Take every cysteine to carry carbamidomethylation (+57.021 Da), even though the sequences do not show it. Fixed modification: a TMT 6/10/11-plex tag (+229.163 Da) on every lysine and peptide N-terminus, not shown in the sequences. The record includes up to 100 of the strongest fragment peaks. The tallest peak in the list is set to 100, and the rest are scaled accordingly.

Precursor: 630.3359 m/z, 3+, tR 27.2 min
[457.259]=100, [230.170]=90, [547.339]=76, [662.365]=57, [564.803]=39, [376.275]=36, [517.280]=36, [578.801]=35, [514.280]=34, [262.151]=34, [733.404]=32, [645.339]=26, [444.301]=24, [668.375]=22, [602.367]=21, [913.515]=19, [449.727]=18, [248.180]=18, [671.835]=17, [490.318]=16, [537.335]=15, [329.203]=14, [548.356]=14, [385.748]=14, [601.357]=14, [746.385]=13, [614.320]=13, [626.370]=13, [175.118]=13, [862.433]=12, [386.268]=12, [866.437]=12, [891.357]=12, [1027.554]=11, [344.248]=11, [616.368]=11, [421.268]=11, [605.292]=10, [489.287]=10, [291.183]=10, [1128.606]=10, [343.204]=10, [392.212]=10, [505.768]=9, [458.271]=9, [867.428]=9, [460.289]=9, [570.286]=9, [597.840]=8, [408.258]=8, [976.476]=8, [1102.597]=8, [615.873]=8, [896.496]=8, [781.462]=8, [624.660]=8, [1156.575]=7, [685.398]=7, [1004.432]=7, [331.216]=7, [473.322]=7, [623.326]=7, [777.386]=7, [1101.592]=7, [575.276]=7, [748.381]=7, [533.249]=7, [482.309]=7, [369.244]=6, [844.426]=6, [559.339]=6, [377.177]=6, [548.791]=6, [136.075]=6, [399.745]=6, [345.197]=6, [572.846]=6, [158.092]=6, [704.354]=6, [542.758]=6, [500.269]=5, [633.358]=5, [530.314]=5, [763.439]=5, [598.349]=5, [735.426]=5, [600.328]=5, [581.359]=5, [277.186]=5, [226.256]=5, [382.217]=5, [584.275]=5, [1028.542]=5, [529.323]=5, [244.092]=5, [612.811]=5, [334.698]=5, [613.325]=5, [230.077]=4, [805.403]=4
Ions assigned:
m/z 230.077: internal-DN
m/z 230.170: whole tag
m/z 244.092: internal-NE
m/z 343.204: b4++
m/z 376.275: y1+
m/z 386.268: b1+
m/z 399.745: b5++
m/z 457.259: b6++
m/z 490.318: y2+
m/z 505.768: b7-NH3++
m/z 514.280: b7++
m/z 530.314: y3-NH3+
m/z 537.335: b3-NH3+
m/z 547.339: y3+
m/z 570.286: b8-NH3++
m/z 578.801: b8++
m/z 614.320: b9++
m/z 624.660: precursor-NH3+++
m/z 645.339: y4-NH3+
m/z 662.365: y4+
m/z 668.375: b4-NH3+
m/z 671.835: b10++
m/z 685.398: b4+
m/z 733.404: y5+
m/z 781.462: b5-NH3+
m/z 913.515: b6+
m/z 1027.554: b7+
Putative peptide: RPAMLDNEADGNK
Confidence in the match: 99%
PTMs: only the fixed ones
Chemical formula: C73[13C]8H135N21[15N]2O26S
Error: -1.0 ppm
Backbone bonds with an ion: 10 of 12
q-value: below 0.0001
Protein: Ubiquitin carboxyl-terminal hydrolase 7 (USP7, Q93009)
Location: 634-646
Organism: Homo sapiens
Precursor neutral mass: 1887.986 Da
Order taken from the database: P2-M4

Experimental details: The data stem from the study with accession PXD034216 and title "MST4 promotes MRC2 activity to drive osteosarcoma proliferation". This sample is of Homo sapiens origin. Sample details: strain: SaOS-2; material: osteosarcoma cells; tmt mix: MST4 overexpression and empty vector control, three replicates each. The peptides result from digestion with trypsin. Tandem mass spectra were obtained on Orbitrap Fusion by means of HCD fragmentation.